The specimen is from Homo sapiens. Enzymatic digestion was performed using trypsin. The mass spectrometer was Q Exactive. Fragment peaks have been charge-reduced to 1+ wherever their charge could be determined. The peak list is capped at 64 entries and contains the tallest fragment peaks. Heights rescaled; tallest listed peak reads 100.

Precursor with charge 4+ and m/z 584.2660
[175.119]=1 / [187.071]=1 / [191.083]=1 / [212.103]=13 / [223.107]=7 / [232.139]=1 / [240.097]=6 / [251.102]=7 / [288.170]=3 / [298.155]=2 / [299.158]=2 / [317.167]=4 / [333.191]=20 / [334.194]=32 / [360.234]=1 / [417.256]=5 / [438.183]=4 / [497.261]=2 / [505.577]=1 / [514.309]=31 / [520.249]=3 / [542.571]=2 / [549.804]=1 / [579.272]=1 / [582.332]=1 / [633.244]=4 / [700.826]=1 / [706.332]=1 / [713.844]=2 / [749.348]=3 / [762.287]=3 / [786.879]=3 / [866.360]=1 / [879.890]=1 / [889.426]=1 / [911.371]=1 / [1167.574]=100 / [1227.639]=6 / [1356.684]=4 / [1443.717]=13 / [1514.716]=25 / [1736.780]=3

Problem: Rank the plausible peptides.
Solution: M[+15.9949]AHGYGEESEEERGLEPGKGR [confident, 98%]

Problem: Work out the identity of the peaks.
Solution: y1+ 175.119, a2+ 191.083, y2+ 232.139, y3+ 360.234, y4+ 417.256, y5+ 514.309, y10++ 549.804, b6+ 633.244, y13-NH3++ 713.844, b7+ 762.287, y14++ 786.879, y11+ 1227.639, y12+ 1356.684, y13+ 1443.717